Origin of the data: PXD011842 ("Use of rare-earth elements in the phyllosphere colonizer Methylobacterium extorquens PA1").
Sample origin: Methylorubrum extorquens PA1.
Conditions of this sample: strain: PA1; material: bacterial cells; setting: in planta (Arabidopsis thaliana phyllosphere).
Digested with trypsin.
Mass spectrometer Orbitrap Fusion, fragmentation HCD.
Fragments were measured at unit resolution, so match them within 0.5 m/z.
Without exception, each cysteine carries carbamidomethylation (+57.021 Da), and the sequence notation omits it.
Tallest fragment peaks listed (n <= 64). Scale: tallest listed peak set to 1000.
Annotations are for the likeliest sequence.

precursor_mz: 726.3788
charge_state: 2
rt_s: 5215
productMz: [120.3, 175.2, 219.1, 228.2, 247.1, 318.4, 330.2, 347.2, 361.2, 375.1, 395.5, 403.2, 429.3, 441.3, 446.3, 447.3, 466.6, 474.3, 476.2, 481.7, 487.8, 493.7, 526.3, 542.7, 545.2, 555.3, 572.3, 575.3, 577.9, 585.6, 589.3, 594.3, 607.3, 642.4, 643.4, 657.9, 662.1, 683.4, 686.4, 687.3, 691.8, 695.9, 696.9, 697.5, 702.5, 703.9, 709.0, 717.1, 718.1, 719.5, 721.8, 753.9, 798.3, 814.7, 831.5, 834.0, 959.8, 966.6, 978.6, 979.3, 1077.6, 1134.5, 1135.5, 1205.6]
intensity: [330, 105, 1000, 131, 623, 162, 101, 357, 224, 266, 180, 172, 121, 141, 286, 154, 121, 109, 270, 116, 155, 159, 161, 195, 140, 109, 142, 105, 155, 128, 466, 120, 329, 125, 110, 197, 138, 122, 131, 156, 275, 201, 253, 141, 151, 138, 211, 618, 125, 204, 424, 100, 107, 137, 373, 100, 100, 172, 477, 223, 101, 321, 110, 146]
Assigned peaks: 175.2 -> y1, 219.1 -> a2, 247.1 -> b2, 347.2 -> a4, 361.2 -> y3, 375.1 -> b4, 446.3 -> a5, 474.3 -> b5, 476.2 -> y4, 589.3 -> y5, 702.5 -> y6, 717.1 -> prec-H2O 2+, 831.5 -> y7, 978.6 -> y8, 1077.6 -> y9, 1134.5 -> y10, 1135.5 -> y10 isotope, 1205.6 -> y11
Assignment: VFAGVFEIIN[Deamidated]GER (prob. 98%)
Mods: deamidation on N10
Theoretical neutral mass: 1450.7456 Da
Matched intensity: 44%
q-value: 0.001